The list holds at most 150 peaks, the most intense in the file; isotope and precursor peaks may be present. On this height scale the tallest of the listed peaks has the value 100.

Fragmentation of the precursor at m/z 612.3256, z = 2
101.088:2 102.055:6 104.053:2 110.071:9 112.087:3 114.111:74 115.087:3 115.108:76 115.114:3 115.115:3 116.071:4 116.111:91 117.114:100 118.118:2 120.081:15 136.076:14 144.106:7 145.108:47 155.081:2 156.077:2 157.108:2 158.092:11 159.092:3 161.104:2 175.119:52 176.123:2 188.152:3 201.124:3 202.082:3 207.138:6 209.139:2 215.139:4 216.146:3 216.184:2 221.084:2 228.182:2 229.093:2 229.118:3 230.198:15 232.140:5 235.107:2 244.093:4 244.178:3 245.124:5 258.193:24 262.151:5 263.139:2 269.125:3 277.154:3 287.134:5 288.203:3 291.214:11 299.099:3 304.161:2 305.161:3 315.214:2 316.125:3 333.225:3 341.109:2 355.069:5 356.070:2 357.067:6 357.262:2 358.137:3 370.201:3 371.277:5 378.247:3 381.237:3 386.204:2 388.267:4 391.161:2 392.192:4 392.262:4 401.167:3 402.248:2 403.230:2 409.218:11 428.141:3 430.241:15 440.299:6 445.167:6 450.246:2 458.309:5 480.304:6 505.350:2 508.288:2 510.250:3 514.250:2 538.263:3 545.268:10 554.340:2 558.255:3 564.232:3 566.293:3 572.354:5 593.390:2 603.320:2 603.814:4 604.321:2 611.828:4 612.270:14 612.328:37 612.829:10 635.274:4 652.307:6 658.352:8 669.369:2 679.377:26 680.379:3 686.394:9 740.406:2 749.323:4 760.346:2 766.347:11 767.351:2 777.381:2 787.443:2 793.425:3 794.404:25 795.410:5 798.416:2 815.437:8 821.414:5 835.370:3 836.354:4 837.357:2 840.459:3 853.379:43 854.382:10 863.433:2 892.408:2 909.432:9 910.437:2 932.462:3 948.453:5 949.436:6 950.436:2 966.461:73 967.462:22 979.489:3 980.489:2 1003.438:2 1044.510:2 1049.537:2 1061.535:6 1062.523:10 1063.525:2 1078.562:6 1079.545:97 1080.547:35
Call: (itraq4)-LGN(deam)DLYVER (prob. 99%)
Modified residues: an iTRAQ 4-plex tag on the N-terminus and deamidation on N3
Theoretical neutral mass: 1222.6316 Da
Precursor mass error: +4.2 ppm
Protein: Dynein axonemal intermediate chain 4 (Dnai4, E9PYY5)
Protein positions: 241-249
Observed mass: 1222.637 Da
Order not shown by the fragments: none
Assignments:
102.055	imm E
112.087	imm R-NH3
114.111	reporter ion
115.108	reporter ion
115.114	reporter ion
115.115	reporter ion
116.111	reporter ion
117.114	reporter ion
118.118	reporter ion iso1
136.076	imm Y
145.108	whole tag
157.108	y1-H2O
158.092	y1-NH3
175.119	y1
176.123	y1 iso1
230.198	a1
258.193	b1
287.134	y2-NH3
304.161	y2
315.214	b2
386.204	y3-NH3
401.167	int(GN(deam)DL)
402.248	a3
403.230	y3
430.241	b3
545.268	b4
566.293	y4
603.320	precursor-H2O^2
603.814	precursor-NH3^2
604.321	precursor-NH3^2 iso1
658.352	b5
679.377	y5
680.379	y5 iso1
777.381	y6-NH3
793.425	a6
794.404	y6
795.410	y6 iso1
821.414	b6
892.408	y7-NH3
909.432	y7
910.437	y7 iso1
966.461	y8
967.462	y8 iso1

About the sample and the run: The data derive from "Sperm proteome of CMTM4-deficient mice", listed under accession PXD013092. The sample comes from Mus musculus. Digestion: trypsin. The measurements were made on Q Exactive.